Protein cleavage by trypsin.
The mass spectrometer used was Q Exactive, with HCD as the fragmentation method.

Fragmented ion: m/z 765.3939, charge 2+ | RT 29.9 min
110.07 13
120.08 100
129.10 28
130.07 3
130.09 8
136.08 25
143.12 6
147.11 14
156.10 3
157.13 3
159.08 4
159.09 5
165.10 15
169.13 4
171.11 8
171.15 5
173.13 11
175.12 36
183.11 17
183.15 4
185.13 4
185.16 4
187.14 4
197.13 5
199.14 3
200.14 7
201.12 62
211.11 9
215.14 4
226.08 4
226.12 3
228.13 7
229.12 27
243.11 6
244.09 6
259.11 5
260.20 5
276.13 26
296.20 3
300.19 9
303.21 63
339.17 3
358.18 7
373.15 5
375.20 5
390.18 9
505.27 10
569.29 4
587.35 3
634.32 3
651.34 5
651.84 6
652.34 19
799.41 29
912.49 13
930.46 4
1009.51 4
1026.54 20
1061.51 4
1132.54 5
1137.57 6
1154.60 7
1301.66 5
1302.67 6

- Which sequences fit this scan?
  {"EVFQNLFFSDKR": "99%"}

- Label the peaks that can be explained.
  120.08  imm(F)
175.12  y1
200.14  int(NL-CO)
201.12  a2
211.11  b2-H2O
228.13  int(NL)
229.12  b2
243.11  int(QN)
276.13  int(FQ)
303.21  y2
358.18  b3-H2O
375.20  int(VFQ)
390.18  int(FQN)
505.27  y4
569.29  y9-NH3^2
651.34  y10^2
651.84  y10^2 isotope
652.34  y5
799.41  y6
912.49  y7
1009.51  y8-NH3
1026.54  y8
1137.57  y9-NH3
1154.60  y9
1301.66  y10
1302.67  y10 isotope

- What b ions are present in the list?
  b2.

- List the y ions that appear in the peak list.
  y1, y2, y4, y5, y6, y7, y8, y9 and y10.